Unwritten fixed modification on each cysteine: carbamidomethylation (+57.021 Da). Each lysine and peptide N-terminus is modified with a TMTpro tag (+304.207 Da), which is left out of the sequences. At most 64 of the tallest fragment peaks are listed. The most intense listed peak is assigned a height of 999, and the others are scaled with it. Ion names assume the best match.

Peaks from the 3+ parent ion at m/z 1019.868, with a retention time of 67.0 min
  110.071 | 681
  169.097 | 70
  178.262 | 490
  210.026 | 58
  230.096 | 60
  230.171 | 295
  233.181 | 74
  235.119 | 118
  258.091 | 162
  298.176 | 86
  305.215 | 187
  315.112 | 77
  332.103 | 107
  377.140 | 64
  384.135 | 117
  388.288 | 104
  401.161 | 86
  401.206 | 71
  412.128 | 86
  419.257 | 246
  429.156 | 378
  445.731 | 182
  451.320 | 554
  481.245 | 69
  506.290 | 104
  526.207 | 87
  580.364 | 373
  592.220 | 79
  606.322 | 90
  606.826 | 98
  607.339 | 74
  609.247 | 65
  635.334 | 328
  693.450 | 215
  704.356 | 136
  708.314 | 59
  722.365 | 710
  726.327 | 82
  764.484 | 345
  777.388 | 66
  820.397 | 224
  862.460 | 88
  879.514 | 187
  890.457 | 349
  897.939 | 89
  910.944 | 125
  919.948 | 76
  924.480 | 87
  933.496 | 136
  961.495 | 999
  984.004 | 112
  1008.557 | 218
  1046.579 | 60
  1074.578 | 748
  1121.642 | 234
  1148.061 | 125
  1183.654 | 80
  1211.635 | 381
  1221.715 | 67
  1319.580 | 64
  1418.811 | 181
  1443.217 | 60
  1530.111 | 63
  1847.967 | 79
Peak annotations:
451.320 y1
580.364 y2
693.450 y3
764.484 y4
879.514 y5
1008.557 y6
1121.642 y7
1418.811 y10
419.257 b1
506.290 b2
635.334 b3
722.365 b4
890.457 b6
961.495 b7
1074.578 b8
1211.635 b9
606.322 b9(2+)
820.397 b13(2+)
984.004 y15-17(2+)
704.356 b4-18
607.339 a3
862.460 a6
933.496 a7
1046.579 a8
169.097 internal PA
230.096 internal PC-28
235.119 internal HP
258.091 internal PC
298.176 internal PTV
315.112 internal PCG
332.103 internal CGN
429.156 internal PCGN
526.207 internal PCGNP
110.071 imm(H)
305.215 tag ion
606.826 b9(2+) iso1
Potential peptides:
* NSESPAAIHPCGNPTVIEDALEK [firm, 99%]
Mods: only the fixed ones
Molecular formula: C119[13C]14H215N31[15N]4O44S
Theoretical neutral mass: 3056.5734 Da
Explained intensity: 76%
Backbone bonds with an ion: 16 of 22
Protein: Leiomodin-2 (Lmod2, Q3UHZ5)
Protein positions: 190-212
Species: Mus musculus
Residues whose order the peaks leave open: P5-A6, P10-N13, P14-V16

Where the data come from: The material is from Mus musculus. Recorded for this sample: material: heart. Protein cleavage by trypsin. Instrument: Orbitrap Fusion Lumos, HCD.